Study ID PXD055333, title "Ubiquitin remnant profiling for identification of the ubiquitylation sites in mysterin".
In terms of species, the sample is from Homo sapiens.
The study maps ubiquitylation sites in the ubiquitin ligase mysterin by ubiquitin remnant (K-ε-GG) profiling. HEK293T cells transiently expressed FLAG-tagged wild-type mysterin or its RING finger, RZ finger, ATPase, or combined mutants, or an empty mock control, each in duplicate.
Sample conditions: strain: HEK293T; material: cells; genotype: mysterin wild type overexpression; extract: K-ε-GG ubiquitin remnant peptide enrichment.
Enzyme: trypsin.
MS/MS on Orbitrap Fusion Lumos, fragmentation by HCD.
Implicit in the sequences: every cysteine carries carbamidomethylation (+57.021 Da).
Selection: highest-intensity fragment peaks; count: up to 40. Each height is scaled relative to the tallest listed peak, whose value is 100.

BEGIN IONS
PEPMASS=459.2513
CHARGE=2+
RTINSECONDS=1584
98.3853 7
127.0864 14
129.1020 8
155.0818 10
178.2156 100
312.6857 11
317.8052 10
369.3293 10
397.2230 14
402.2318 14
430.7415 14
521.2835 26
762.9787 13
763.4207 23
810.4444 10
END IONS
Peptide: GPK[GG]AFQR
Chance of being right: 0.98
Competing matches: none
PTMs: a diglycine remnant of ubiquitin on K3; Mass error: +0.2 ppm; Intensity explained: 36%; Protein: Splicing factor 3A subunit 3 (SF3A3, Q12874); Protein positions: 418-424; Order not shown by the fragments: A4-R7
Interpreted peaks:
a2+	127.0864
b2+	155.0818
b3+	397.2230
y6++	430.7415
y4+	521.2835
y5+	763.4207